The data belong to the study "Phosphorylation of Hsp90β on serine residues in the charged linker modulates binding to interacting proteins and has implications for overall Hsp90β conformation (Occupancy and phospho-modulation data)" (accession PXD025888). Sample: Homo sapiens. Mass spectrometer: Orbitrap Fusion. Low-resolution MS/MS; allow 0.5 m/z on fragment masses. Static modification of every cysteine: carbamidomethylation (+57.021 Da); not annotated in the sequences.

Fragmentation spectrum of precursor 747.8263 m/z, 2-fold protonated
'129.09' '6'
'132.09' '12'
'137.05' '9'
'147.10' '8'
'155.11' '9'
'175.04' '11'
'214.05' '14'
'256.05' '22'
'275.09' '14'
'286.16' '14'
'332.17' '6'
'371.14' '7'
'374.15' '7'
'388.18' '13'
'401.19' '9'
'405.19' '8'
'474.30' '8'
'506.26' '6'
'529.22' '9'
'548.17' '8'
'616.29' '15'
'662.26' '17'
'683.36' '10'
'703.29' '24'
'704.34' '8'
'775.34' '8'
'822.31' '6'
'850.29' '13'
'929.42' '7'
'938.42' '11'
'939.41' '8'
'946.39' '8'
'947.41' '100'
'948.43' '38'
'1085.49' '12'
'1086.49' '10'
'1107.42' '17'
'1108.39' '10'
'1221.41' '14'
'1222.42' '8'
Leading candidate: SSVNCPFSSQDMK(+8.01)
Match probability: 0.99
Not ruled out: none found
PTMs: a heavy SILAC label on K13
Theoretical neutral mass: 1493.6370 Da
Source protein: ATP-dependent RNA helicase A (DHX9, Q08211)
Protein positions: 1025-1037
Species: Homo sapiens
Measured neutral mass: 1493.638 Da
Matched peaks:
y8: 947.41
y8 iso1: 948.43
y6: 703.29
b3-H2O: 256.05
y9: 1107.42
y5: 616.29
y2: 286.16
y10: 1221.41
y7: 850.29
b4: 388.18
b2: 175.04
a9: 938.42
y9 iso1: 1108.39
y1: 155.11
y1-H2O: 137.05
y3: 401.19
y4: 529.22
y6 iso1: 704.34
b5: 548.17
b7-NH3: 775.34
a2: 147.10
y10 iso1: 1222.42
y8²⁺: 474.30
y8-H2O: 929.42
b4-NH3: 371.14